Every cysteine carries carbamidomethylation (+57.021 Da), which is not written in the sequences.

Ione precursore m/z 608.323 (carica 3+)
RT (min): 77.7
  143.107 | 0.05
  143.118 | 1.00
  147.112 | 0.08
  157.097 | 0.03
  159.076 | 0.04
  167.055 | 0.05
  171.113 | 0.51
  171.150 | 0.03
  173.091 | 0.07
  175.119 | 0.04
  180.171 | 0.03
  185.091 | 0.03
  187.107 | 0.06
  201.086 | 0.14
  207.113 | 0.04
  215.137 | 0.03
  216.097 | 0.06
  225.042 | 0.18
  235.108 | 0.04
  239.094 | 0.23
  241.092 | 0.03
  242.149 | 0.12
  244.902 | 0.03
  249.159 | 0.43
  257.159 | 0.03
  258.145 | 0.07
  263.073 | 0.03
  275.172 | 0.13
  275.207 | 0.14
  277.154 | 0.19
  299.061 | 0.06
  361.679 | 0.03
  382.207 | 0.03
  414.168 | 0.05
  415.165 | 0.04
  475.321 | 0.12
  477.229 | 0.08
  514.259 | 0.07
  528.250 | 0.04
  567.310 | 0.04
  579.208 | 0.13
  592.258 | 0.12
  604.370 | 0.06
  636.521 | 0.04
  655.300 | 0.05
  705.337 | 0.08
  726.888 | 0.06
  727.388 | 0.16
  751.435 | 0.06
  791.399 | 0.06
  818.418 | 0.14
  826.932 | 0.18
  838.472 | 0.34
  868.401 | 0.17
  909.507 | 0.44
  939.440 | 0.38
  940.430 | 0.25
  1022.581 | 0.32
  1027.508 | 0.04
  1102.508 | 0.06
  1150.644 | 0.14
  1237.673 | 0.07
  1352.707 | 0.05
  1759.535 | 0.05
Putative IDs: {"AVAETNSQLASFESIKK": "99%"}
PTMs: none
Elemental formula: C79H131N21O28
Calculated mass: 1821.9472 Da
Matched intensity: 54%
Bond coverage: 13 of 16
Peak assignments:
  143.107 | 0.05 "?"
  143.118 | 1.00 "a2"
  147.112 | 0.08 "y1"
  157.097 | 0.03 "?"
  159.076 | 0.04 "int(AS)"
  167.055 | 0.05 "?"
  171.113 | 0.51 "b2"
  171.150 | 0.03 "?"
  173.091 | 0.07 "int(AE-CO)"
  175.119 | 0.04 "?"
  180.171 | 0.03 "?"
  185.091 | 0.03 "?"
  187.107 | 0.06 "?"
  201.086 | 0.14 "int(AE)"
  207.113 | 0.04 "int(SF-CO)"
  215.137 | 0.03 "?"
  216.097 | 0.06 "int(TN)"
  225.042 | 0.18 "?"
  235.108 | 0.04 "int(SF)"
  239.094 | 0.23 "?"
  241.092 | 0.03 "?"
  242.149 | 0.12 "b3"
  244.902 | 0.03 "?"
  249.159 | 0.43 "?"
  257.159 | 0.03 "?"
  258.145 | 0.07 "?"
  263.073 | 0.03 "?"
  275.172 | 0.13 "?"
  275.207 | 0.14 "y2"
  277.154 | 0.19 "?"
  299.061 | 0.06 "?"
  361.679 | 0.03 "?"
  382.207 | 0.03 "?"
  414.168 | 0.05 "?"
  415.165 | 0.04 "?"
  475.321 | 0.12 "y4"
  477.229 | 0.08 "?"
  514.259 | 0.07 "?"
  528.250 | 0.04 "?"
  567.310 | 0.04 "y10-NH3(2+)"
  579.208 | 0.13 "?"
  592.258 | 0.12 "?"
  604.370 | 0.06 "y5"
  636.521 | 0.04 "?"
  655.300 | 0.05 "b7-H2O"
  705.337 | 0.08 "?"
  726.888 | 0.06 "y13(2+)"
  727.388 | 0.16 "?"
  751.435 | 0.06 "y6"
  791.399 | 0.06 "y14(2+)"
  818.418 | 0.14 "y15-NH3(2+)"
  826.932 | 0.18 "y15(2+)"
  838.472 | 0.34 "y7"
  868.401 | 0.17 "?"
  909.507 | 0.44 "y8"
  939.440 | 0.38 "?"
  940.430 | 0.25 "?"
  1022.581 | 0.32 "y9"
  1027.508 | 0.04 "?"
  1102.508 | 0.06 "?"
  1150.644 | 0.14 "y10"
  1237.673 | 0.07 "y11"
  1352.707 | 0.05 "?"
  1759.535 | 0.05 "?"

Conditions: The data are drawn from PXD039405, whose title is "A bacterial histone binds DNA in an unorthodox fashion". Recorded for this sample: organism: Bdellovibrio bacteriovorus; material: cells; extract: whole cell extract; method: Q Exactive, HCD, 120 min gradient. The digest was prepared with trypsin. Fragmentation was done with HCD.